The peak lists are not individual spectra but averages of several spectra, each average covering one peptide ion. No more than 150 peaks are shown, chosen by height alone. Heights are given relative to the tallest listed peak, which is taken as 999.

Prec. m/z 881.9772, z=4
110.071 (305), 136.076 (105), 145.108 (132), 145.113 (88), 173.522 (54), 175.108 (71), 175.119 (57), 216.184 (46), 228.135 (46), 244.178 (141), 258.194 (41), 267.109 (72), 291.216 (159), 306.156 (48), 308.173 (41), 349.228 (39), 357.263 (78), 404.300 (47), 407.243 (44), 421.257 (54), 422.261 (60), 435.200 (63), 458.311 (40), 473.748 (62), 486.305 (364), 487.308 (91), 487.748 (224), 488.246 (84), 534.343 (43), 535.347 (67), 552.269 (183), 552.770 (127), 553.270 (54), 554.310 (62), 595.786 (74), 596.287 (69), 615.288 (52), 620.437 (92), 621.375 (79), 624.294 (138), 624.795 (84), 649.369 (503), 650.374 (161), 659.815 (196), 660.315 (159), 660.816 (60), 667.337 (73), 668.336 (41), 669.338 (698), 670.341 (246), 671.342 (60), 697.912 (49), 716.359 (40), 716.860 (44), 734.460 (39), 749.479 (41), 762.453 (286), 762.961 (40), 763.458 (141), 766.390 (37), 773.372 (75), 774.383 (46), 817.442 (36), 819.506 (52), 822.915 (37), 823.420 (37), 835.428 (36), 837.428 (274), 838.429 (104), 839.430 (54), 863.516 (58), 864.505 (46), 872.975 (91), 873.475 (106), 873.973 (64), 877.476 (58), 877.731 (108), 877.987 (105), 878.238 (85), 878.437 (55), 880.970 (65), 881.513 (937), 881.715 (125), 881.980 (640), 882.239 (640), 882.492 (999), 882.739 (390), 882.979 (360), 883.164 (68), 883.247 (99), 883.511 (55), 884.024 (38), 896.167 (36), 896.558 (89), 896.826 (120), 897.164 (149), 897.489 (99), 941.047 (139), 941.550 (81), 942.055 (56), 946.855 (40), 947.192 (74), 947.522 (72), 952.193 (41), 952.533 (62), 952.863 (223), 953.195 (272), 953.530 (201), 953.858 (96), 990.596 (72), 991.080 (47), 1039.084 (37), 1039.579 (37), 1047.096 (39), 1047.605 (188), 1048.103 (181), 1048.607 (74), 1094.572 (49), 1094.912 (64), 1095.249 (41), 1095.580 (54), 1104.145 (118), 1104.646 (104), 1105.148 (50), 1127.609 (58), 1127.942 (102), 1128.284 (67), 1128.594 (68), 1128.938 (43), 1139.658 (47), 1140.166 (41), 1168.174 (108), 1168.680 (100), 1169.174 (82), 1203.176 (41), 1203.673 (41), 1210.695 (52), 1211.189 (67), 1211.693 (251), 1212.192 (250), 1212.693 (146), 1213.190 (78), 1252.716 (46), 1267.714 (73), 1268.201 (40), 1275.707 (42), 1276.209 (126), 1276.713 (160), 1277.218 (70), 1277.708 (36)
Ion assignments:
y1+ +K[+144.1021]	291.216
y3+ +GK[+144.1021]	620.437
y4+ +E	749.479
y8+	1252.716
y10++ +IK[+144.1021]	819.506
y11++ +E	884.024
y12++ +N	941.047
y14++ +NV	1047.605
y15++ +I	1104.145
y16++ +A	1139.658
y17++ +G	1168.174
y18++ +S	1211.693
y19++ +E	1276.209
y20+++ +H	896.826
y22+++ +PA	952.863
y25+++ +YFD	1094.572
b1+ +[+144.1021]-V	244.178
b2+ +Y	407.243
b3+ +F	554.310
b4+ +D	669.338
b5+ +P	766.390
b6+ +A	837.428
b7++ +H	487.748
b8++ +E	552.269
b9++ +S	595.786
b10++ +G	624.294
b11++ +A	659.815
b12++ +I	716.359
b13++ +N	773.372
b14++ +V	822.915
y14-NH3++	1039.084
y18-NH3++	1203.176
b10-H2O++	615.288
b18-NH3++	1128.594
a1+	216.184
p-H2O++++	877.476
p-NH3++++	877.731
p++++	881.980
int. IN	228.135
int. HE	267.109
int. PAH	306.156
int. PAHE	435.200
H immonium	110.071
Y immonium	136.076
intact tag	145.108
b7++ isotope	488.246
b8++ isotope	552.770
b8++ 2nd isotope	553.270
b9++ isotope	596.287
b10++ isotope	624.795
b11++ isotope	660.315
b11++ 2nd isotope	660.816
b4+ isotope	670.341
b4+ 2nd isotope	671.342
b12++ isotope	716.860
b14++ isotope	823.420
b6+ isotope	838.429
b6+ 2nd isotope	839.430
p-NH3++++ isotope	877.987
p-NH3++++ 2nd isotope	878.238
p++++ isotope	882.239
p++++ 2nd isotope	882.492
p++++ 3rd isotope	882.739
y20+++ isotope	897.164
y20+++ 2nd isotope	897.489
y12++ isotope	941.550
y12++ 2nd isotope	942.055
y22+++ isotope	953.195
y22+++ 2nd isotope	953.530
y22+++ 3rd isotope	953.858
y14-NH3++ isotope	1039.579
y14++ isotope	1048.103
y14++ 2nd isotope	1048.607
y25+++ isotope	1094.912
y25+++ 2nd isotope	1095.249
y25+++ 3rd isotope	1095.580
y15++ isotope	1104.646
y15++ 2nd isotope	1105.148
y16++ isotope	1140.166
y17++ isotope	1168.680
y17++ 2nd isotope	1169.174
y18-NH3++ isotope	1203.673
y18++ isotope	1212.192
y18++ 2nd isotope	1212.693
y18++ 3rd isotope	1213.190
y19++ isotope	1276.713
y19++ 2nd isotope	1277.218
y19++ 3rd isotope	1277.708
What it could be:
#1 [+144.1021]-VYFDPAHESGAINVNEIK[+144.1021]ENIFEGK[+144.1021]K[+144.1021] [high]
PTMs: an iTRAQ 4-plex tag on the N-terminus, an iTRAQ 4-plex tag on K18, an iTRAQ 4-plex tag on K25 and an iTRAQ 4-plex tag on K26 | Formula: C149[13C]12H250N38[15N]4O46 | Bond coverage: 20 of 25 | Source protein: Endoplasmic reticulum-resident calcium binding protein (ERC, Q8IIR7) | Species: Plasmodium falciparum | Stretches of unproven order: I17-K18, E19-F22, G24-K25

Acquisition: Taxonomy: Plasmodium falciparum. Fragmentation was carried out by HCD.